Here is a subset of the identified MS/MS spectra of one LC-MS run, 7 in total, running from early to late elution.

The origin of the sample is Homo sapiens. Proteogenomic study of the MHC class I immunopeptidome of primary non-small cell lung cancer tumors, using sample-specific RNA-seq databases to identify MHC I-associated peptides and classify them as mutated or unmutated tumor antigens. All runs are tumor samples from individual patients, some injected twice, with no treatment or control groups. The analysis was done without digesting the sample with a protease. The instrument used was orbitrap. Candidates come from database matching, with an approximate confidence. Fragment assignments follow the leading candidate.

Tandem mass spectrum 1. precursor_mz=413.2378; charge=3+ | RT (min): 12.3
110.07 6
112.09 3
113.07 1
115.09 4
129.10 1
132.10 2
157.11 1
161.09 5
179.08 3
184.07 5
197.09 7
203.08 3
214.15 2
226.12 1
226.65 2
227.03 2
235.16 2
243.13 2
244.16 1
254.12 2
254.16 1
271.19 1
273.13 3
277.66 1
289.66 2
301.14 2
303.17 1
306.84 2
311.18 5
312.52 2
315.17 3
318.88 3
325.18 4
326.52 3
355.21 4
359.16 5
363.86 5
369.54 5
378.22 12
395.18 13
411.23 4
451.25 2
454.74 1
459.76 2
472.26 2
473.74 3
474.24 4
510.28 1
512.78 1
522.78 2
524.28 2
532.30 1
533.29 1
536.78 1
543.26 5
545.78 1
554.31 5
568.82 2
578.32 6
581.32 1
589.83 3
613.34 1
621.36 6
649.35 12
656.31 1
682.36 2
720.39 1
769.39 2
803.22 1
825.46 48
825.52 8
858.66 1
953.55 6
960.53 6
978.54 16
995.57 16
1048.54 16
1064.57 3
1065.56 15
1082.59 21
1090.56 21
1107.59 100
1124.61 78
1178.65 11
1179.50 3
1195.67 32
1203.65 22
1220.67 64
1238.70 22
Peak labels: 132.10 y1 +L; 554.31 y4 +HRE; 277.66 y4^2; 682.36 y5 +Q; 769.39 y6 +S; 157.11 b2^2 +RR; 235.16 b3^2 +R; 411.23 b6^2 +SQH; 243.13 y2-H2O; 454.74 y7-NH3^2; 1064.57 y8-NH3; 532.30 y8-H2O^2; 226.65 b3-NH3^2; 960.53 b7-NH3; 110.07 imm(H); 112.09 imm(R-NH3)
ID: RRRSQHREL [90%]
Calculated monoisotopic mass: 1236.6912 Da
Mass error: +0.3 ppm
Residues whose order the peaks leave open: R7-E8

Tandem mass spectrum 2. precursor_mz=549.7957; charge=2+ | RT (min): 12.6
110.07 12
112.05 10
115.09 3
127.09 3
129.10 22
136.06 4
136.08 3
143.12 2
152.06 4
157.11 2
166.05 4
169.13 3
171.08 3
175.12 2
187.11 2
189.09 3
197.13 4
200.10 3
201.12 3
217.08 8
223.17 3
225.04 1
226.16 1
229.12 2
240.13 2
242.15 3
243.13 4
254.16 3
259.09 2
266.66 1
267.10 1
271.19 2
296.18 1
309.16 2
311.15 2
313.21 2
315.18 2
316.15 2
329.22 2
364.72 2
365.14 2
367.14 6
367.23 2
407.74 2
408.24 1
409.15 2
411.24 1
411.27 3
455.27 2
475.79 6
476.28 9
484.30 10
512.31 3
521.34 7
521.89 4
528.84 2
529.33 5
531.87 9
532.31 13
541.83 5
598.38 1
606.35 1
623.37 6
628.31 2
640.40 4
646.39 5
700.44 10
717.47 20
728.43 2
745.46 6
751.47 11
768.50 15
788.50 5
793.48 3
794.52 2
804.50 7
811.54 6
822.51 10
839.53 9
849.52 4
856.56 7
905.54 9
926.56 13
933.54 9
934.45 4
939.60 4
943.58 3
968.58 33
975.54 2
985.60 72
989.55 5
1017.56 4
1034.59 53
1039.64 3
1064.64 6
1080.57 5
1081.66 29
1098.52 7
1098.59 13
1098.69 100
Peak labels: 166.05 y1 +M(ox); 267.10 y2 +T; 313.21 b2 +RR; 646.39 b5 +VHP; 745.46 b6 +V; 933.54 b8 +ST; 296.18 b2-NH3; 532.31 b4-NH3; 266.66 b4-NH3^2; 315.18 b5-NH3^2; 728.43 b6-NH3; 364.72 b6-NH3^2; 407.74 b7-H2O^2; 408.24 b7-NH3^2; 717.47 a6; 905.54 a8; 1098.59 precursor; 110.07 imm(H)
ID: RRVHPVSTM(ox) [90%]
Calculated monoisotopic mass: 1097.5764 Da
Mass error: +0.4 ppm
Residues whose order the peaks leave open: V3-P5

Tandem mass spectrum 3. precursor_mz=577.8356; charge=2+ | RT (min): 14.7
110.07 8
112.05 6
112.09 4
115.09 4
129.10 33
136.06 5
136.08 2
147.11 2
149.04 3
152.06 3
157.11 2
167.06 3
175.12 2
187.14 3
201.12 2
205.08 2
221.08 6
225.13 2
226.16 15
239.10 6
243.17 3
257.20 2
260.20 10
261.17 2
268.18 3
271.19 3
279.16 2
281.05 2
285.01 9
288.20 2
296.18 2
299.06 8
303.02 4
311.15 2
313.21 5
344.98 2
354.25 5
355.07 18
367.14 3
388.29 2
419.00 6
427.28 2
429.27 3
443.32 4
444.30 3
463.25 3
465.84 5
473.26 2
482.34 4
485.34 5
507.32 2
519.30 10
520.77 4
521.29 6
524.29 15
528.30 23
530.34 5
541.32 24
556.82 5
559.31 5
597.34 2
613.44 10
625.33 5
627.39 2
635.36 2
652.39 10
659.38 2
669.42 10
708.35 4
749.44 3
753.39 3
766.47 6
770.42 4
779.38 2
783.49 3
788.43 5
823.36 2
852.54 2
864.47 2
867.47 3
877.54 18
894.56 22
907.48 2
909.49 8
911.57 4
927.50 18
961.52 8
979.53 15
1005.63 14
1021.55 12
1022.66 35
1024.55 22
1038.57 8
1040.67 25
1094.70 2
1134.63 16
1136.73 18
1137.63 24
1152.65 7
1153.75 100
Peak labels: 530.34 y4; 659.38 y5 +E; 788.43 y6 +E; 521.29 y8^2 +PR; 625.33 b5; 753.39 b6 +Q; 909.49 b7 +R; 519.30 b8^2 +K; 770.42 y6-H2O; 927.50 y7-NH3; 1024.55 y8-NH3; 597.34 a5; 112.09 imm(R-NH3)
ID: IPREEQRKV [90%]
Calculated monoisotopic mass: 1153.6568 Da
Mass error: -0.1 ppm
Residues whose order the peaks leave open: P2-R3
Probable co-eluting peptide: RRLDKPKKL [z=2] - 260.20 y2; 313.21 b2; 388.29 y3; 485.34 y4; 541.32 b4; 613.44 y5; 669.42 b5; 766.47 b6; 894.56 b7; 1022.66 b8

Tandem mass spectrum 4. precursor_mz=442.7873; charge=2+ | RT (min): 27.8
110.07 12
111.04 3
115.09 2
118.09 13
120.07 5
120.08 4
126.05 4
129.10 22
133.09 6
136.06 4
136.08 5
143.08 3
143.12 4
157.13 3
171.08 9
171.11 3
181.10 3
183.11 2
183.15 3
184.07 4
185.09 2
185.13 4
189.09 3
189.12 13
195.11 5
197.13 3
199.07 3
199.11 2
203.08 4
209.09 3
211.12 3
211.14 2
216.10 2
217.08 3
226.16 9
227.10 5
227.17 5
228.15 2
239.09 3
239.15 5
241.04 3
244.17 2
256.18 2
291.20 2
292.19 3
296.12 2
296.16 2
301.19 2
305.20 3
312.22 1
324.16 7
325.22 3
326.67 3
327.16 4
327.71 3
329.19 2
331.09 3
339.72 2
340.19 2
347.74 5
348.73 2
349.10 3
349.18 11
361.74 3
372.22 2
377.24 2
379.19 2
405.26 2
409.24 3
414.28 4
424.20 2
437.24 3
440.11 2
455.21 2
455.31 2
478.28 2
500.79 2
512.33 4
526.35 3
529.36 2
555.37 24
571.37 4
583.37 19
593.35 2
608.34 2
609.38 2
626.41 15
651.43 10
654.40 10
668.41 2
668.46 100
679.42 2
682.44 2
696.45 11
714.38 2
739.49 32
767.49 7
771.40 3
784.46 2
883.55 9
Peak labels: 118.09 y1 +V; 189.12 y2 +A; 256.18 b2 +VR; 455.31 b4 +KA; 512.33 b5 +G; 583.37 b6 +A; 292.19 b6^2; 696.45 b7 +L; 348.73 b7^2; 767.49 b8 +A; 171.11 y2-H2O; 239.15 b2-NH3; 679.42 b7-NH3; 339.72 b7-H2O^2; 555.37 a6; 668.46 a7; 739.49 a8
ID: VRKAGALAV [90%]
Calculated monoisotopic mass: 883.5603 Da
Mass error: -0.3 ppm
Residues whose order the peaks leave open: V1-R2, K3-A4

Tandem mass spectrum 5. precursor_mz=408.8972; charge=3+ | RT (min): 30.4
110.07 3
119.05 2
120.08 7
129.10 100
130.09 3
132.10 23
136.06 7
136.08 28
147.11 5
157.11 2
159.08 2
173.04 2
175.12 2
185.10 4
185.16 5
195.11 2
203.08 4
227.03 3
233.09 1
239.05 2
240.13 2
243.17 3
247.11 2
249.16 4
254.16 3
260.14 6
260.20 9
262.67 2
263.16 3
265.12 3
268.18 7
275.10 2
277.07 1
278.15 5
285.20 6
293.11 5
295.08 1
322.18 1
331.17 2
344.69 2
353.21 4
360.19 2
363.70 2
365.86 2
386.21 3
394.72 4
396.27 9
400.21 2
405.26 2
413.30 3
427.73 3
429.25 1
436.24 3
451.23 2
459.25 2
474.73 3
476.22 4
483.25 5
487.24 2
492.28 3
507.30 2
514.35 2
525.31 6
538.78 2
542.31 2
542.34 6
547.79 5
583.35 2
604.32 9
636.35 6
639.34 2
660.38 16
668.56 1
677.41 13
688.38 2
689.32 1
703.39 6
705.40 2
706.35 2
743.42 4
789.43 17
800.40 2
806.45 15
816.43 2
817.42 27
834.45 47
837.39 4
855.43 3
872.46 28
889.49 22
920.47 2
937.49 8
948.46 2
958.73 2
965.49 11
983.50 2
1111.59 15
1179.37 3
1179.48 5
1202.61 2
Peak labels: 132.10 y1 +L; 260.20 y2 +K; 285.20 b2 +KR; 413.30 b3 +K; 542.34 b4 +E; 705.40 b5 +Y; 353.21 b5^2; 834.45 b6 +E; 965.49 b7 +M; 483.25 b7^2; 243.17 y2-NH3; 268.18 b2-NH3; 396.27 b3-NH3; 525.31 b4-NH3; 262.67 b4-H2O^2; 263.16 b4-NH3^2; 688.38 b5-NH3; 344.69 b5-NH3^2; 817.42 b6-NH3; 948.46 b7-NH3; 474.73 b7-NH3^2; 538.78 b8-NH3^2; 514.35 a4; 677.41 a5; 806.45 a6; 937.49 a7; 136.08 imm(Y)
ID: KRKEYEMKL [99%]
Calculated monoisotopic mass: 1223.6696 Da
Mass error: +0.1 ppm
Residues whose order the peaks leave open: K1-R2

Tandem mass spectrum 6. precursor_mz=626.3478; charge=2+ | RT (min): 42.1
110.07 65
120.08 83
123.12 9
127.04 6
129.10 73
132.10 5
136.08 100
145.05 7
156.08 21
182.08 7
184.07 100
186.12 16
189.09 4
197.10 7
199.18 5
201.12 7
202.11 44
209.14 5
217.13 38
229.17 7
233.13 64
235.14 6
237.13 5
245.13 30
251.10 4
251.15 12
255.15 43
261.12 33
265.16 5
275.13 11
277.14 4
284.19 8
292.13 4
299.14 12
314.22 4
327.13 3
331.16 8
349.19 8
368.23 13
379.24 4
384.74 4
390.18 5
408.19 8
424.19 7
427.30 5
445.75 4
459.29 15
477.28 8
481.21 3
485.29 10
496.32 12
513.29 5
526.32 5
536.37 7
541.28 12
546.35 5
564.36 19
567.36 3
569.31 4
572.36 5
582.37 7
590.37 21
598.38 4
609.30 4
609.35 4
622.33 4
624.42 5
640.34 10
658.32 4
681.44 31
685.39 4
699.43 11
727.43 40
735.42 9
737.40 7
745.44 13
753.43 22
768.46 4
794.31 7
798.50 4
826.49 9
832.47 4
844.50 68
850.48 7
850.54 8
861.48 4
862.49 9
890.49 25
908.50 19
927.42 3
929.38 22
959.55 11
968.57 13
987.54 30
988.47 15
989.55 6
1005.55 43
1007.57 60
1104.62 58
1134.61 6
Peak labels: 255.15 y2 +HV; 368.23 y3 +L; 496.32 y4 +K; 624.42 y5 +K; 681.44 y6 +G; 844.50 y7 +Y; 1007.57 y8 +Y; 1104.62 y9 +P; 245.13 b2 +FP; 408.19 b3 +Y; 1134.61 b9; 237.13 y2-H2O; 390.18 b3-H2O; 217.13 a2; 314.22 internal-GKK; 349.19 internal-YGK; 379.24 internal-KLH; 424.19 internal-PYY; 427.30 internal-GKKL; 477.28 internal-YGKK; 481.21 internal-PYYG; 609.30 internal-PYYGK; 737.40 internal-PYYGKK; 110.07 imm(H); 120.08 imm(F); 136.08 imm(Y)
ID: FPYYGKKLHV [99%]
Calculated monoisotopic mass: 1250.6812 Da
Mass error: -0.1 ppm
Residues whose order the peaks leave open: none

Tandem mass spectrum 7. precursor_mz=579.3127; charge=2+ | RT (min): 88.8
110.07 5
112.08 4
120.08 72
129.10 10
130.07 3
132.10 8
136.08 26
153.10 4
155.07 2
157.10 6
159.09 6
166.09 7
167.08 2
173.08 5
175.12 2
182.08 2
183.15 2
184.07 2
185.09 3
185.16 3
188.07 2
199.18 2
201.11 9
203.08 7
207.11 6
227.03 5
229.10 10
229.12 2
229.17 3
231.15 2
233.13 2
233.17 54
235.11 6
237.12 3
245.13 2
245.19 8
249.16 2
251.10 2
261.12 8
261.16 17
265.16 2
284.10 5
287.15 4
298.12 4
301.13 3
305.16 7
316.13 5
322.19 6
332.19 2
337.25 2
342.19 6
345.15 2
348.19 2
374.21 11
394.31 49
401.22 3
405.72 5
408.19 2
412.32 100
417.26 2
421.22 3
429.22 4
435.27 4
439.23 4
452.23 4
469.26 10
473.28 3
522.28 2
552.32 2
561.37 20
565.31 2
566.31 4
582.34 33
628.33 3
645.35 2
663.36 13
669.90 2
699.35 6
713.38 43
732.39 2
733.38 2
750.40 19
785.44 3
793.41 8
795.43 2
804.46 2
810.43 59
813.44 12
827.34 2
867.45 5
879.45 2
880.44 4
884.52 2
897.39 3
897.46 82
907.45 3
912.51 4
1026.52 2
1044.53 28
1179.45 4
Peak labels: 166.09 y1 +F; 322.19 y2 +R; 469.26 y3 +F; 582.34 y4 +L; 713.38 y5 +M; 810.43 y6 +P; 405.72 y6^2; 897.46 y7 +S; 1044.53 y8 +F; 261.16 b2 +IF; 348.19 b3 +S; 305.16 y2-NH3; 452.23 y3-NH3; 565.31 y4-NH3; 793.41 y6-NH3; 879.45 y7-H2O; 880.44 y7-NH3; 1026.52 y8-H2O; 233.17 a2; 157.10 internal-SP-CO; 167.08 internal-SP-H2O; 185.09 internal-SP; 201.11 internal-PM-CO; 207.11 internal-FS-CO; 229.10 internal-PM; 235.11 internal-FS; 245.13 internal-ML; 298.12 internal-SPM-H2O; 316.13 internal-SPM; 342.19 internal-PML; 417.26 internal-LFR; 429.22 internal-SPML; 645.35 internal-PMLFR; 120.08 imm(F)
ID: IFSPMLFRF [99%]
Calculated monoisotopic mass: 1156.6103 Da
Mass error: +0.5 ppm
Residues whose order the peaks leave open: none